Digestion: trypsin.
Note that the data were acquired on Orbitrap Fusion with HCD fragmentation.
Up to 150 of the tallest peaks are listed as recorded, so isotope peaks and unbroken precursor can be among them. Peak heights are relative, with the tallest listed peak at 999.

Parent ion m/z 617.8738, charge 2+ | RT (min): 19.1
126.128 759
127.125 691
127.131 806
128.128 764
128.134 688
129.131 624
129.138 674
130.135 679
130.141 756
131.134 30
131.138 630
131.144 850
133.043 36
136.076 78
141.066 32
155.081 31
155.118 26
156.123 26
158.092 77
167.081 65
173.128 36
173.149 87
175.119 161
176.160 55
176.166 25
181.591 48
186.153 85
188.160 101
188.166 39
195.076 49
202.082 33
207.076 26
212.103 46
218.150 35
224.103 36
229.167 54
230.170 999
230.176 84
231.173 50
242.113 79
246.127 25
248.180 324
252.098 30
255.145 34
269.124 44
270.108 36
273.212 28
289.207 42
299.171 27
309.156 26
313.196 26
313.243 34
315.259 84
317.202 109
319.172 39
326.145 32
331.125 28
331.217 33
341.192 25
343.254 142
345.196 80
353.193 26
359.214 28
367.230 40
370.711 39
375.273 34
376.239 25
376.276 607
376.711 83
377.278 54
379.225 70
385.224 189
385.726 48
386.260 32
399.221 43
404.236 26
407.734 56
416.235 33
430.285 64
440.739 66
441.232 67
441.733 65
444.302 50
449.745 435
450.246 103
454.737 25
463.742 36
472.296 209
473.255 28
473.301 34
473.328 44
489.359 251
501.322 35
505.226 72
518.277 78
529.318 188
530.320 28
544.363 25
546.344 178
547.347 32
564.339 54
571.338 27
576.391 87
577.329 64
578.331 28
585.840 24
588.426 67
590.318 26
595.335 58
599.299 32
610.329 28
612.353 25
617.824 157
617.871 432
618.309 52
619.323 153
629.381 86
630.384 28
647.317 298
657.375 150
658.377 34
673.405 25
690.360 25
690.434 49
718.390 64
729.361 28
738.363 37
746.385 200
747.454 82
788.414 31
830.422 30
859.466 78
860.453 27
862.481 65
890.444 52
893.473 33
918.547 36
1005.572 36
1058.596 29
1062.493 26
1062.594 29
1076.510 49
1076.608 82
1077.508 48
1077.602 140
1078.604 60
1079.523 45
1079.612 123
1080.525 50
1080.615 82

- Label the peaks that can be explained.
  376.28  y1 +K[+229.1629]
489.36  y2 +L
588.43  y3 +V
918.55  y6 +SNE
317.20  b1 +[+229.1629]-S
404.24  b2 +S
518.28  b3 +N
647.32  b4 +E
746.39  b5 +V
859.47  b6 +L
729.36  b5-NH3
289.21  a1
376.24  a2
619.32  a4
718.39  a5
617.87  precursor 2+
331.13  int. SNE
230.17  whole tag
126.13  reporter ion
127.13  reporter ion
127.13  reporter ion
128.13  reporter ion
128.13  reporter ion
129.13  reporter ion
129.14  reporter ion
130.14  reporter ion
130.14  reporter ion
131.13  reporter ion
131.14  reporter ion
131.14  reporter ion
231.17  whole tag isotope
377.28  y1 isotope

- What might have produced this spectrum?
  [+229.1629]-SSNEVLK[+229.1629]
ID confidence: highly likely